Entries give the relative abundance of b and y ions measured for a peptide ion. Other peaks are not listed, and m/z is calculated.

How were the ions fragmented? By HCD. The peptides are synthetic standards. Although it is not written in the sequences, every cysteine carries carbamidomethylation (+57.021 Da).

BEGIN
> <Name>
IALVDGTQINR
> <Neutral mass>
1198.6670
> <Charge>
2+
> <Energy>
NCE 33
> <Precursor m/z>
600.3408
{175.1190, 5.0} (y1)
{185.1284, 63.0} (b2)
{289.1619, 6.0} (y2)
{298.2125, 35.0} (b3)
{397.2809, 2.0} (b4)
{402.2459, 5.0} (y3)
{451.7382, 2.0} (y8(2+))
{508.2802, 1.0} (y9(2+))
{512.3079, 1.0} (b5)
{530.3045, 6.0} (y4)
{631.3522, 5.0} (y5)
{688.3737, 48.0} (y6)
{803.4006, 100.0} (y7)
{902.4690, 56.0} (y8)
{1015.5531, 28.0} (y9)
{1086.5902, 13.0} (y10)
END

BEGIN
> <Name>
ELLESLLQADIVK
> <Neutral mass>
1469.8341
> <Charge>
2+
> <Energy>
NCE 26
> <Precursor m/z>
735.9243
{147.1128, 25.0} (y1)
{243.1339, 90.0} (b2)
{246.1812, 31.0} (y2)
{356.2180, 24.0} (b3)
{359.2653, 12.0} (y3)
{474.2922, 23.0} (y4)
{485.2606, 13.0} (b4)
{545.3293, 40.0} (y5)
{558.3190, 2.0} (y10(2+))
{572.2926, 9.0} (b5)
{614.8610, 13.0} (y11(2+))
{673.3879, 57.0} (y6)
{685.3767, 17.0} (b6)
{786.4720, 100.0} (y7)
{798.4608, 10.0} (b7)
{899.5560, 41.0} (y8)
{986.5881, 99.0} (y9)
{997.5565, 2.0} (b9)
{1112.5834, 8.0} (b10)
{1115.6306, 71.0} (y10)
{1225.6675, 3.0} (b11)
{1228.7147, 38.0} (y11)
END

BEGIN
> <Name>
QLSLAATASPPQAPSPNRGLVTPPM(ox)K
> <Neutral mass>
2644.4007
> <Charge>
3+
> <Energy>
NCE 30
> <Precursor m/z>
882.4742
{147.1128, 5.0} (y1)
{242.1499, 38.0} (b2)
{294.1482, 8.0} (y2)
{329.1819, 26.0} (b3)
{391.2010, 11.0} (y3)
{442.2660, 4.0} (b4)
{488.2537, 100.0} (y4)
{513.3031, 12.0} (b5)
{584.3402, 7.0} (b6)
{589.3014, 18.0} (y5)
{613.3397, 2.0} (y11(2+))
{685.3879, 2.0} (b7)
{688.3698, 1.0} (y6)
{705.3821, 3.0} (y13(2+))
{740.9007, 2.0} (y14(2+))
{853.4564, 9.0} (y16(2+))
{901.9827, 93.0} (y17(2+))
{945.4987, 38.0} (y18(2+))
{981.0173, 27.0} (y19(2+))
{1029.0605, 4.0} (b21(2+))
{1031.5411, 34.0} (y20(2+))
{1067.0597, 28.0} (y21(2+))
{1102.5782, 23.0} (y22(2+))
{1128.1107, 2.0} (b23(2+))
{1159.1202, 7.0} (y23(2+))
{1202.6362, 14.0} (y24(2+))
{1409.7570, 13.0} (y13)
{1802.9581, 2.0} (y17)
END

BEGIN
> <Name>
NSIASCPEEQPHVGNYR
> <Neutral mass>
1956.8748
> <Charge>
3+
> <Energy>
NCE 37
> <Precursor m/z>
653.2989
{175.1190, 8.0} (y1)
{202.0822, 38.0} (b2)
{315.1663, 30.0} (b3)
{338.1823, 4.0} (y2)
{386.2034, 4.0} (b4)
{421.7170, 11.0} (y7(2+))
{452.2252, 2.0} (y3)
{509.2467, 41.0} (y4)
{550.2676, 3.0} (y9(2+))
{608.3151, 20.0} (y5)
{614.7889, 3.0} (y10(2+))
{663.3153, 28.0} (y11(2+))
{743.3306, 4.0} (y12(2+))
{745.3740, 12.0} (y6)
{786.8466, 1.0} (y13(2+))
{822.3652, 2.0} (y14(2+))
{842.4268, 100.0} (y7)
{970.4854, 15.0} (y8)
{1099.5280, 14.0} (y9)
{1228.5706, 7.0} (y10)
{1325.6233, 26.0} (y11)
END